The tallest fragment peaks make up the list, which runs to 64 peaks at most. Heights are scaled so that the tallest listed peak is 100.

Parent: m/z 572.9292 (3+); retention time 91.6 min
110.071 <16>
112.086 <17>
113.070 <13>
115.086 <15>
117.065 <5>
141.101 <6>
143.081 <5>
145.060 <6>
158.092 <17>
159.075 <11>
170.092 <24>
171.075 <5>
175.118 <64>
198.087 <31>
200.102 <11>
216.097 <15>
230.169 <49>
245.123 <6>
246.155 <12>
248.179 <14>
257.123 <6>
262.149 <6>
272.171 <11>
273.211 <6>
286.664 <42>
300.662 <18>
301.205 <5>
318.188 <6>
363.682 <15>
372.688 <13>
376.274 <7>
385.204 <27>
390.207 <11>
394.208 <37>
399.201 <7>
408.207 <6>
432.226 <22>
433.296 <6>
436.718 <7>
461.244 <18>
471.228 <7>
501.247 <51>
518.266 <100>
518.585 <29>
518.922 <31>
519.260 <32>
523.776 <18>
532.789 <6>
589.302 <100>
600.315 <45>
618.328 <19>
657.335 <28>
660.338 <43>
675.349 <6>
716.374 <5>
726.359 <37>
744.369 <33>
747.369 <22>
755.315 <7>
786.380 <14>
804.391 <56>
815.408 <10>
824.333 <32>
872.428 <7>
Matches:
1. [TMT6plex]-SDS[Phospho]VGSAGSAAGAQSR [85%]
2. [TMT6plex]-SDSVGS[Phospho]AGSAAGAQSR [10%]
PTMs: a TMT 6/10/11-plex tag on the N-terminus and phosphorylation on S3; Molecular formula: C61[13C]4H111N21[15N]O30P; Monoisotopic mass: 1715.7679 Da; Precursor mass error: -1.2 ppm; Bond coverage: 11 of 15; Taxon: Chlamydomonas reinhardtii; Observed mass: 1715.766 Da; Order not shown by the fragments: S1-D2, S3-G5, S6-A7
Peaks accounted for for the leading candidate: 175.118 (y1), 262.149 (y2), 390.207 (y3), 461.244 (y4), 518.266 (y5), 589.302 (y6), 660.338 (y7), 747.369 (y8), 804.391 (y9), 432.226 (b2), 755.315 (b5), 158.092 (y1-NH3), 245.123 (y2-NH3), 786.380 (y9-H2O), 501.247 (b3-H3PO4), 600.315 (b4-H3PO4), 657.335 (b5-H3PO4), 744.369 (b6-H3PO4), 824.333 (b6-H2O), 815.408 (b7-H3PO4), 872.428 (b8-H3PO4), 115.086 (int. AA-CO), 117.065 (int. GS-CO), 143.081 (int. AA), 145.060 (int. GS), 159.075 (int. SA), 198.087 (int. QS-H2O), 200.102 (int. AQ), 216.097 (int. QS), 257.123 (int. GAQ), 112.086 (Imm-R-NH3), 230.169 (tag ion)

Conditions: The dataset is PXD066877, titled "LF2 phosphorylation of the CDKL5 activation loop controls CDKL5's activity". Organism of origin: Chlamydomonas reinhardtii. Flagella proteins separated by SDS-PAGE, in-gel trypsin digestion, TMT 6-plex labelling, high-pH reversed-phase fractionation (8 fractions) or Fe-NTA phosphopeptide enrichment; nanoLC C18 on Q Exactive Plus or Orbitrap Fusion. Experimental condition: method: TMT 6-plex, Q Exactive Plus. The protease here was trypsin. The data were collected using HCD fragmentation.